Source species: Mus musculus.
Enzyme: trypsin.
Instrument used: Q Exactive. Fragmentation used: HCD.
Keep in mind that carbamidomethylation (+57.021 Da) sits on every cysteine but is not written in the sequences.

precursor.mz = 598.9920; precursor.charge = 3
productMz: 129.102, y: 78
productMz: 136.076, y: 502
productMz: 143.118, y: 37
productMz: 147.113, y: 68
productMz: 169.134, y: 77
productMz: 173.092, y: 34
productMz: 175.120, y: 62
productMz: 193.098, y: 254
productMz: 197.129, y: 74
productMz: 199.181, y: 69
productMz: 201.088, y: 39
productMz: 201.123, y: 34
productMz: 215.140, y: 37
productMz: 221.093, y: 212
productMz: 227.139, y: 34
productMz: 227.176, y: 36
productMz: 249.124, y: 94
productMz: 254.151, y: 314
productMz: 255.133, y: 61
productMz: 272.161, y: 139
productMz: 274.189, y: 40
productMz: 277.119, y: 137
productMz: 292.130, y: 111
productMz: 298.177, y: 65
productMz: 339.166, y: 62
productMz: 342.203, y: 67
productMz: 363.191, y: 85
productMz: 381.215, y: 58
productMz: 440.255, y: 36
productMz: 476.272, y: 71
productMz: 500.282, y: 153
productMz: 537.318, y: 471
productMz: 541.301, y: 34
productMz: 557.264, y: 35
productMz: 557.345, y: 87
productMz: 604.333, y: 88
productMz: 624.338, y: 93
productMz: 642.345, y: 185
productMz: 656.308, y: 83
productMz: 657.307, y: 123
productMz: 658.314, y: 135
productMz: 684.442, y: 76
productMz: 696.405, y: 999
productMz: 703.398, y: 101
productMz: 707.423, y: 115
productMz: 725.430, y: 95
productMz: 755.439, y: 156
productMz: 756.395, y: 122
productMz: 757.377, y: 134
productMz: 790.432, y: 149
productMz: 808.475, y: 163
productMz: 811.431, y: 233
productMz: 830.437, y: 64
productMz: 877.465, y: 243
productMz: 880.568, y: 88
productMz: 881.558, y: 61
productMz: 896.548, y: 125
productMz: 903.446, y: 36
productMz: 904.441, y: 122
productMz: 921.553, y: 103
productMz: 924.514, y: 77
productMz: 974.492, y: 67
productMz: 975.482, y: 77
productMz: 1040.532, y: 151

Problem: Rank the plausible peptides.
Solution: KDPVTTIYSSVQLSEK, confident, 99%

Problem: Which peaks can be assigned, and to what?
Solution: 147.113 -> y1; 363.191 -> y3; 476.272 -> y4; 604.333 -> y5; 703.398 -> y6; 790.432 -> y7; 877.465 -> y8; 1040.532 -> y9; 440.255 -> b4; 541.301 -> b5; 642.345 -> b6; 755.439 -> b7; 129.102 -> y1-H2O; 173.092 -> y3-H2O 2+; 624.338 -> b6-H2O; 298.177 -> internal-PVT; 136.076 -> Imm-Y
Further peaks fit a co-eluting peptide: ASLLDPVPEVR [z=2] - 175.120 -> y1; 272.161 -> b3; 274.189 -> y2; 500.282 -> y4; 696.405 -> y6; 811.431 -> y7; 924.514 -> y8